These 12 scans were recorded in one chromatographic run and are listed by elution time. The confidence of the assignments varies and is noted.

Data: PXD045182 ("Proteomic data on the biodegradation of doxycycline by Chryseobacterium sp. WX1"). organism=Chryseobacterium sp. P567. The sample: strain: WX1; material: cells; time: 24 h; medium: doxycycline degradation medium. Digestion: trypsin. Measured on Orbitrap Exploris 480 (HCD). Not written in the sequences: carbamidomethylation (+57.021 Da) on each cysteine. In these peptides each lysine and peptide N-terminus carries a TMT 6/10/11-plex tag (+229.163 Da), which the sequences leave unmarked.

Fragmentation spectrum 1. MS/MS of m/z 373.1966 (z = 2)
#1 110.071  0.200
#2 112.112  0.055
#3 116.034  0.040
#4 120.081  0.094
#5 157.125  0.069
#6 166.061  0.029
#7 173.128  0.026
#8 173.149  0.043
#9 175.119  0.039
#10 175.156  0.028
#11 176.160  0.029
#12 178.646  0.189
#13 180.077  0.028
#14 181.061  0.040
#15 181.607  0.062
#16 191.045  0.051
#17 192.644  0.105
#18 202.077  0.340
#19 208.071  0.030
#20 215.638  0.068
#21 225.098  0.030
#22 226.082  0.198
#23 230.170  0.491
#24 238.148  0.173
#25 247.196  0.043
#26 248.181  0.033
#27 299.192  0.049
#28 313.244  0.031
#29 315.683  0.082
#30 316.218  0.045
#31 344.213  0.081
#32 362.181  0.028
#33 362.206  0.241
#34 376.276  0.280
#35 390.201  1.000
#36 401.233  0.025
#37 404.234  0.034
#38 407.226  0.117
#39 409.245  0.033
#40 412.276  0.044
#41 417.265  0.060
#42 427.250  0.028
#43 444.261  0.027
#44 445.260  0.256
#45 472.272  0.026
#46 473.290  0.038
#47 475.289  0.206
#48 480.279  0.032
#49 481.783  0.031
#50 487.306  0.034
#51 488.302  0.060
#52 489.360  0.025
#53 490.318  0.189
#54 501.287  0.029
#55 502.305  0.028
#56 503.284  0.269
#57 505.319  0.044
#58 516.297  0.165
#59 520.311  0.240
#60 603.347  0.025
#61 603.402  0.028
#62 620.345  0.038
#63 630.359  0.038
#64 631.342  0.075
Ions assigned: no ion series assigned
Best match: no confident match

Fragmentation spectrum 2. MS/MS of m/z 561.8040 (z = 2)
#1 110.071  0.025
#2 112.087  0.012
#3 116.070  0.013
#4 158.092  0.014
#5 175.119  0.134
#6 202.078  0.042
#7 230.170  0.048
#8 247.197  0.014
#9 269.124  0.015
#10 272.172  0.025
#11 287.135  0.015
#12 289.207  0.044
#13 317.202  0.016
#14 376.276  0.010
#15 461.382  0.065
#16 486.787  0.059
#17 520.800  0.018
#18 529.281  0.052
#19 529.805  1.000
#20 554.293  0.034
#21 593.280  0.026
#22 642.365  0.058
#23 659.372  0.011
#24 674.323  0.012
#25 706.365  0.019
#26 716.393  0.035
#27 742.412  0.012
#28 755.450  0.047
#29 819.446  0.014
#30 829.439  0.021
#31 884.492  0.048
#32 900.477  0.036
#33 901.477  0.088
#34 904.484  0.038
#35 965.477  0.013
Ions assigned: y1 175.119 | y5 659.372 | b1 317.202 | b3 593.280 | b4 706.365 | b5 819.446 | y1-17 158.092 | y2-17 287.135 | y6-64 742.412 | b3-64 529.281 | b4-64 642.365 | b5-64 755.450 | b6-64 884.492 | a1 289.207 | p-64^2 529.805 | immonium R-17 112.087 | intact tag 230.170
Best match: SM[Oxidation]EILER
Certainty: 90%
Modifications: oxidation on M2

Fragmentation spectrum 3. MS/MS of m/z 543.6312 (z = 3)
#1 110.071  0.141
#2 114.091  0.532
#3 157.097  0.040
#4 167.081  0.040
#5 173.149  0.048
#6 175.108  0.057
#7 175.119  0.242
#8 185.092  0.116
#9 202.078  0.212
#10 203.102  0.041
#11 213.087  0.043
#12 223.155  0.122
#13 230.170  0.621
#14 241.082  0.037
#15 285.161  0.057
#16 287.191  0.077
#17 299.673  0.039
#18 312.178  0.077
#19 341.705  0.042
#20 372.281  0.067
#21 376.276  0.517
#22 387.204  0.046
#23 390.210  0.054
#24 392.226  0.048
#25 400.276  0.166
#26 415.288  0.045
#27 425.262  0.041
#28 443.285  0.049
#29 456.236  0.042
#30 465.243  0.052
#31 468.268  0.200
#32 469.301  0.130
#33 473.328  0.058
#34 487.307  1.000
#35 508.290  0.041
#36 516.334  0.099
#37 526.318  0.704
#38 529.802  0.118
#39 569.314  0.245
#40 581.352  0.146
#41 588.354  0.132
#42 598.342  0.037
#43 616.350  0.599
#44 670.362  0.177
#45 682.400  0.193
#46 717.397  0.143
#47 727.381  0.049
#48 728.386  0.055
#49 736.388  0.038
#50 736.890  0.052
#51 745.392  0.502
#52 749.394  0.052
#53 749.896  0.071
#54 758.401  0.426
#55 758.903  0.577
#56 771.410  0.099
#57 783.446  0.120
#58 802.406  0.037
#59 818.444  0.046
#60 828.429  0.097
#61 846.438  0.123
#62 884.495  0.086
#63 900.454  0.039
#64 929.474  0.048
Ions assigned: no ion series assigned
Best match: no confident match

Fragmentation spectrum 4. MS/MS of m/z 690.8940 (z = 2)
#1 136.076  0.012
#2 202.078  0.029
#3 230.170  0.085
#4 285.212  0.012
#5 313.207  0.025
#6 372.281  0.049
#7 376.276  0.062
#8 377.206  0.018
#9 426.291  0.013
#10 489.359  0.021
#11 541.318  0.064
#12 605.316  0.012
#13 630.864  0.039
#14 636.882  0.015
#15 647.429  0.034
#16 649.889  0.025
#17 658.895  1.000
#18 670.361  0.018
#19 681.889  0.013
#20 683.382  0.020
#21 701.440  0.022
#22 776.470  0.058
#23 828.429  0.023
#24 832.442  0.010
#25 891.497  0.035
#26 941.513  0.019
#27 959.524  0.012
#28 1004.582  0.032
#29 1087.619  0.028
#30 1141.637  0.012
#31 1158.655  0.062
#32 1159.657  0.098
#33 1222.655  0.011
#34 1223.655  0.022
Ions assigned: y1 376.276 | y2 489.359 | y4 647.429 | y5 776.470 | y6 891.497 | y7 1004.582 | b1 377.206 | b3 605.316 | b2-64 426.291 | b3-64 541.318 | b4-64 670.361 | b6-64 828.429 | b7-64 941.513 | p-64^2 658.895 | p-18^2 681.889 | intact tag 230.170
Best match: M[Oxidation]IDEGTIK
Certainty: 85%
Next best: other, probability 15%
Modifications: oxidation on M1

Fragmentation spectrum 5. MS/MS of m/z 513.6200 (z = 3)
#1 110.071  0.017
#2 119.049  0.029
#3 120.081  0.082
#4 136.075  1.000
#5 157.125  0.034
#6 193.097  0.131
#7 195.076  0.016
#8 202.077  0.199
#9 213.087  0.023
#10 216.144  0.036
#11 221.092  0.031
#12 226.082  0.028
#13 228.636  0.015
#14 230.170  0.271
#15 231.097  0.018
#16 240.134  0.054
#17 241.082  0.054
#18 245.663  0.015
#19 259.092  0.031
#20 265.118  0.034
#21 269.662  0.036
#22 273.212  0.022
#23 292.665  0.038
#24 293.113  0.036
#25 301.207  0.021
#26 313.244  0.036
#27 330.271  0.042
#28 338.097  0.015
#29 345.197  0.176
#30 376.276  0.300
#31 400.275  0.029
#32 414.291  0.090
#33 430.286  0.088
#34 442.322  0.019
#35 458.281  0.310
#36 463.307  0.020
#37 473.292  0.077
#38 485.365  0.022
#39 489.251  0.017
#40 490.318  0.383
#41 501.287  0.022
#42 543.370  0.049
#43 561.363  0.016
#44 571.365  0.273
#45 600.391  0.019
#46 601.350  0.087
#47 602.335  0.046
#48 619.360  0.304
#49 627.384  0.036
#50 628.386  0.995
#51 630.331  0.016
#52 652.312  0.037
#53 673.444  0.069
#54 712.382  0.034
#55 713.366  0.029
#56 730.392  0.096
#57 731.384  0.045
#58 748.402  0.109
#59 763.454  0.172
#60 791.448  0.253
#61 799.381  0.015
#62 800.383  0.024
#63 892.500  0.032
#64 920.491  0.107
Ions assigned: y1 376.276 | y2 490.318 | y2^2 245.663 | y3 619.360 | y4 748.402 | b1 345.197 | b2 458.281 | b3 571.365 | b4 628.386 | b5 791.448 | b6 920.491 | y2-17 473.292 | y3-18 601.350 | y3-17 602.335 | y4-18 730.392 | a2 430.286 | a3 543.370 | a4 600.391 | a5 763.454 | a6 892.500 | int. GY-28 193.097 | int. GY 221.092 | int. EE-28 231.097 | int. EE-18 241.082 | int. EE 259.092 | int. YE-28 265.118 | int. YE 293.113 | immonium Y 136.075 | intact tag 230.170
Best match: DLLGYEENK
Certainty: 99%
Modifications: only the fixed ones

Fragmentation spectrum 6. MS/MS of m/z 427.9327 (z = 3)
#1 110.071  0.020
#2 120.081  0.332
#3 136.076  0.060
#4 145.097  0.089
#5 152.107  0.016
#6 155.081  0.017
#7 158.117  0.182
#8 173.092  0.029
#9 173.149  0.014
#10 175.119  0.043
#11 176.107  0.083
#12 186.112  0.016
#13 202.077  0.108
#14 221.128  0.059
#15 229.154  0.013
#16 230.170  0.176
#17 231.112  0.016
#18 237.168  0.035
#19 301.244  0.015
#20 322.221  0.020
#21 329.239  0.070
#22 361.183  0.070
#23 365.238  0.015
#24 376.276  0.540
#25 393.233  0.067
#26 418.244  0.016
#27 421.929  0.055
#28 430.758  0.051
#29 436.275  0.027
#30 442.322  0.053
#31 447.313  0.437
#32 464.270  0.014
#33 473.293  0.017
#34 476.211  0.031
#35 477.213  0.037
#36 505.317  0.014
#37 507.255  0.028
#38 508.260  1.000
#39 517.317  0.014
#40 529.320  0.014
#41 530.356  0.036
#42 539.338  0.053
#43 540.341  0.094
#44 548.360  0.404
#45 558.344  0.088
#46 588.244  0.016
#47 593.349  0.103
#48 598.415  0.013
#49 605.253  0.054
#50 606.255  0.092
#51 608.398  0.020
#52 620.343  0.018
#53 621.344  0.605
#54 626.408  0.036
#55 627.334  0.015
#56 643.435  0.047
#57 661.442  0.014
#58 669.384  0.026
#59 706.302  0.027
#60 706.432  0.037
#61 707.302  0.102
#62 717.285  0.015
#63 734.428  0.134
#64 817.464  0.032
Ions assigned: y1 376.276 | y2 447.313 | y3 548.360 | y4 661.442 | b1 393.233 | b2 508.260 | b3 621.344 | b4 734.428 | y4-18 643.435 | y4-18^2 322.221 | y6-18^2 436.275 | b5-18 817.464 | a1 365.238 | a3 593.349 | a4 706.432 | p-18^3 421.929 | int. TA-28 145.097 | int. TA-18 155.081 | int. TA 173.092 | immonium Y 136.076 | intact tag 230.170
Best match: YDLLTAK
Certainty: 95%
Modifications: only the fixed ones

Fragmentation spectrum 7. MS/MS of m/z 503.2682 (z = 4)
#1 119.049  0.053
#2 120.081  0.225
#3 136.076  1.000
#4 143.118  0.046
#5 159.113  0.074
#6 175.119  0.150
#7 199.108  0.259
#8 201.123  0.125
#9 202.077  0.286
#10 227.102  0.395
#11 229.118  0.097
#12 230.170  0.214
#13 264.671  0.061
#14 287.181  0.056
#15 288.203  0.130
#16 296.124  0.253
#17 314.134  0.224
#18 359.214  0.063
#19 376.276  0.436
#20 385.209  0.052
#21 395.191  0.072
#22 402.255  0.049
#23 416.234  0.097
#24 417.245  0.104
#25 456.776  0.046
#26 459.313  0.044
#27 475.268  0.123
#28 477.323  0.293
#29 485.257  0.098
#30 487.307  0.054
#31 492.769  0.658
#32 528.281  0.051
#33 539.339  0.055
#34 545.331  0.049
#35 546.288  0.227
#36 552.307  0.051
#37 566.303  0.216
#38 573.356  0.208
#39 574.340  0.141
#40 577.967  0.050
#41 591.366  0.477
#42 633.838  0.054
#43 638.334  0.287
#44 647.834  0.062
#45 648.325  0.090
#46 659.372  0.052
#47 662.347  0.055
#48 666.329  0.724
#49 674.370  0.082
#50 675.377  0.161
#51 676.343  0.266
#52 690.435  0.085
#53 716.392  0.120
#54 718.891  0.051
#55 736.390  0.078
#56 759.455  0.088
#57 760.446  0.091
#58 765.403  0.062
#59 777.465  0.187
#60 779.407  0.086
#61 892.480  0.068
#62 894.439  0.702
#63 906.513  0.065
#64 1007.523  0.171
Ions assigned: y1 175.119 | y2 288.203 | y3 417.245 | y4 546.288 | y5 659.372 | y6 716.392 | b7^2 492.769 | b8^2 566.303 | b9^2 647.834 | b10^2 676.343 | y4-18 528.281 | int. LEEI 485.257 | immonium F 120.081 | immonium Y 136.076 | intact tag 230.170
Best match: IESGRPDFYGLEEIR
Certainty: 95%
Modifications: only the fixed ones

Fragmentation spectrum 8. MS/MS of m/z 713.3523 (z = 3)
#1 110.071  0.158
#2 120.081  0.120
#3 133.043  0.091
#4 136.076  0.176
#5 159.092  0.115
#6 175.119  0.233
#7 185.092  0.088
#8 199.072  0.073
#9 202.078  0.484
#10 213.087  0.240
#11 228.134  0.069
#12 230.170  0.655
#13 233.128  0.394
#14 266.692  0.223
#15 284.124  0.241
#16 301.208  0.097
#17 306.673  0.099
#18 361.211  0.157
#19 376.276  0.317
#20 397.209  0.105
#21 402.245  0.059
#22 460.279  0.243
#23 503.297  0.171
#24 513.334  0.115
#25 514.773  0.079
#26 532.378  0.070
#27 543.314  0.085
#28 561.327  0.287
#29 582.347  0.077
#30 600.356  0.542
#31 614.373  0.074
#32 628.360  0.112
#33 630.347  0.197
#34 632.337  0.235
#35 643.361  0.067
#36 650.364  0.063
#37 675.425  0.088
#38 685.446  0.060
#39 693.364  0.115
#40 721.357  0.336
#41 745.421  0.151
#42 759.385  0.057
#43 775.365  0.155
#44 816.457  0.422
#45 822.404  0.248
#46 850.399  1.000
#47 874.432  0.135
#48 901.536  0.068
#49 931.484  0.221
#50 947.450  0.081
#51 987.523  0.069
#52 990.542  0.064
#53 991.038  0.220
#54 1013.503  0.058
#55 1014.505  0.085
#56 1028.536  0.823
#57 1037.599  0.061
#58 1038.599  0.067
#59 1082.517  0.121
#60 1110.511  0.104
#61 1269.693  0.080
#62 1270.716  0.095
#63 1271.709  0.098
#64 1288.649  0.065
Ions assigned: y1 175.119 | y3 402.245 | y4 503.297 | y5 632.337 | y6 745.421 | y7 816.457 | y8 931.484 | y9 1028.536 | y9^2 514.773 | y11 1288.649 | b1 361.211 | b2 460.279 | b3 561.327 | b4 721.357 | b5 850.399 | b6 947.450 | b7 1110.511 | b3-18 543.314 | a4 693.364 | a5 822.404 | a7 1082.517 | int. PD-28 185.092 | int. PD 213.087 | int. IN 228.134 | int. PDA 284.124 | int. PDAL 397.209 | immonium C(cam) 133.043 | immonium Y 136.076 | intact tag 230.170
Best match: MVTCEPYPDALETINR
Certainty: 99%
Modifications: only the fixed ones

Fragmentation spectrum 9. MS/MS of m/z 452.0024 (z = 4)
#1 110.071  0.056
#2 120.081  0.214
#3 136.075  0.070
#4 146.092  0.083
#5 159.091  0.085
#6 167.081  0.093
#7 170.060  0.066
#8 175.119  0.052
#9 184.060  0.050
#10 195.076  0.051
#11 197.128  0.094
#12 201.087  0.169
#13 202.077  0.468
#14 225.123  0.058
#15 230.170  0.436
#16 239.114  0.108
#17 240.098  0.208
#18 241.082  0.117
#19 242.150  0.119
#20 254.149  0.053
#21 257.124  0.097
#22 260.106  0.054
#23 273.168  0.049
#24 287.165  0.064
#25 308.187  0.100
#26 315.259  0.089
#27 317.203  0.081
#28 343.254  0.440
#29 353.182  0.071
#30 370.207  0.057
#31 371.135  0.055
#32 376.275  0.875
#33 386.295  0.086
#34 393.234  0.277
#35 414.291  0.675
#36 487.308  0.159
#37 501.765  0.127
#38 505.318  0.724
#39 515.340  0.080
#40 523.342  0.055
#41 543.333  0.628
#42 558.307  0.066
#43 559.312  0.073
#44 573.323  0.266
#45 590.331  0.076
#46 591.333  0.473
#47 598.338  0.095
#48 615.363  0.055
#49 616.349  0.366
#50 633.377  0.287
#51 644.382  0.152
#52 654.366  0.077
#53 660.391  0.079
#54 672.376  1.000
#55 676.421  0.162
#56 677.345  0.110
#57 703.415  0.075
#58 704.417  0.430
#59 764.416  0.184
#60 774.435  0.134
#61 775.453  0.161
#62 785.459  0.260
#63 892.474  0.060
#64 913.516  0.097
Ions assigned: y1 376.275 | y2 505.318 | y3 633.377 | y4 764.416 | y5 892.474 | b1 343.254 | b2 414.291 | b3 543.333 | b4 672.376 | b5 785.459 | b6 913.516 | y2-18 487.308 | y3-18 615.363 | y3-17 616.349 | y3-18^2 308.187 | y6-18^2 501.765 | y7-18^2 558.307 | b4-18 654.366 | a1 315.259 | a2 386.295 | a3 515.340 | a4 644.382 | int. AE 201.087 | int. IQ 242.150 | int. QQ 257.124 | int. QM 260.106 | int. IQQ 370.207 | intact tag 230.170
Best match: LAEEIQQMQEK
Certainty: 99%
Modifications: only the fixed ones

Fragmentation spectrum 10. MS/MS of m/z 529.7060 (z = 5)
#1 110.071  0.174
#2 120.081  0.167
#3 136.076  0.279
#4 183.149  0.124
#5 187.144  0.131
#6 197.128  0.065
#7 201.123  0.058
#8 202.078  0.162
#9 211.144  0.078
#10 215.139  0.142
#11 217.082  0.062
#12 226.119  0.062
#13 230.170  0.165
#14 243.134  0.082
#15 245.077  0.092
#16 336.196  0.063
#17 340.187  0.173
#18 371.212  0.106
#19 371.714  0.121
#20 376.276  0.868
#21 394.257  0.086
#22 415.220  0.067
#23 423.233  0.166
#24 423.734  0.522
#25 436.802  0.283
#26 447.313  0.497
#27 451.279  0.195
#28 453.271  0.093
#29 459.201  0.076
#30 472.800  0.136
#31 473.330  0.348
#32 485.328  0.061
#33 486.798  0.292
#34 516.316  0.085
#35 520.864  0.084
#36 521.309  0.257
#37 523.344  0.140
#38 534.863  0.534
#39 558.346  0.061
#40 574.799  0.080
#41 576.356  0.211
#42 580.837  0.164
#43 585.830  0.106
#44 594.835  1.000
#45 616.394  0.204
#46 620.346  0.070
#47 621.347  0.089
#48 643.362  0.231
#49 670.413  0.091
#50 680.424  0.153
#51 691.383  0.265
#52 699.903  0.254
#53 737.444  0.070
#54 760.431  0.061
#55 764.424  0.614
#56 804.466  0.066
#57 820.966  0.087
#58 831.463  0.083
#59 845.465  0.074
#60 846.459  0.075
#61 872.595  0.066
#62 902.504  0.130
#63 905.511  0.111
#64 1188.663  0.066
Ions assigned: y1 376.276 | y2 447.313 | y3 576.356 | y4 691.383 | y5 804.466 | y6 905.511 | b3^2 394.257 | b4^2 451.279 | b5^2 486.798 | b7 1188.663 | b7^2 594.835 | b8^2 643.362 | b9^2 699.903 | b10^2 764.424 | b11^2 820.966 | y3-18 558.346 | b6-18^2 521.309 | b7-18^2 585.830 | int. PI-28 183.149 | int. TL-28 187.144 | int. TL-18 197.128 | int. VT 201.123 | int. PI 211.144 | int. TL 215.139 | int. SE 217.082 | int. IE 243.134 | int. DE 245.077 | int. EPI 340.187 | int. PIEI 453.271 | intact tag 230.170
Best match: KAENASEPIEIVTLDEAK
Certainty: 99%
Modifications: only the fixed ones

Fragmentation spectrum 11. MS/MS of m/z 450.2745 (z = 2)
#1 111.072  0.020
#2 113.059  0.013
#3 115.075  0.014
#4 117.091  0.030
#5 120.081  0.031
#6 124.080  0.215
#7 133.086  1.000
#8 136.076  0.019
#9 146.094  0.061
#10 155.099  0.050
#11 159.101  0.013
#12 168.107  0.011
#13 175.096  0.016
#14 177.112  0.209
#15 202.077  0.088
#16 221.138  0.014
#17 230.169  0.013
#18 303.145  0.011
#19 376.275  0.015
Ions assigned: no ion series assigned
Best match: no peptide assigned

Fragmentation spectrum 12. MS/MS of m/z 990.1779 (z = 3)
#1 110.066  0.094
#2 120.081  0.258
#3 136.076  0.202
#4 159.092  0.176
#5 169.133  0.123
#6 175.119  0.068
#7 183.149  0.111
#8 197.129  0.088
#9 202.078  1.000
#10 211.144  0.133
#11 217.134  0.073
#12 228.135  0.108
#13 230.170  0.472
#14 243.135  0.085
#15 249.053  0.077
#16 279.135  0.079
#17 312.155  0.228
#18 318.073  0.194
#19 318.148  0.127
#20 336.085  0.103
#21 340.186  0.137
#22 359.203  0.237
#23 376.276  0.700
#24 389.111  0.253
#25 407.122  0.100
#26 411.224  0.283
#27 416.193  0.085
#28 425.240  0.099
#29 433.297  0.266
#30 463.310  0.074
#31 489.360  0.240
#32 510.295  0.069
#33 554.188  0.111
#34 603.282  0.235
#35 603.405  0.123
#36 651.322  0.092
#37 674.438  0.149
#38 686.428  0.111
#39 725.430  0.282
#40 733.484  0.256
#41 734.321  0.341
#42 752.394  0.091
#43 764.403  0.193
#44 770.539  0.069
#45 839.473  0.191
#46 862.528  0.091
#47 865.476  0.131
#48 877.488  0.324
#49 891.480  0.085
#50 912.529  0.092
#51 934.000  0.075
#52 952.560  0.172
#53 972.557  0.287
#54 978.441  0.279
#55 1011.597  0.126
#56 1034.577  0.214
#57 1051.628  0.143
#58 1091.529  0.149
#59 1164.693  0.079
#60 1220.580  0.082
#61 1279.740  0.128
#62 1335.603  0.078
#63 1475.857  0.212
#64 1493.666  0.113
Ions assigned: y1 175.119 | y3 359.203 | y7 725.430 | y8 839.473 | y9 952.560 | y10 1051.628 | y12 1279.740 | y14 1475.857 | b3 603.282 | b4 734.321 | b6 978.441 | b7 1091.529 | b8 1220.580 | b9 1335.603 | b11 1493.666 | int. PVD 312.155 | int. PVDI 425.240 | immonium F 120.081 | intact tag 230.170
Best match: EEDMPFLEDGTPVDIVLNPLGVPSR
Certainty: 99%
Modifications: only the fixed ones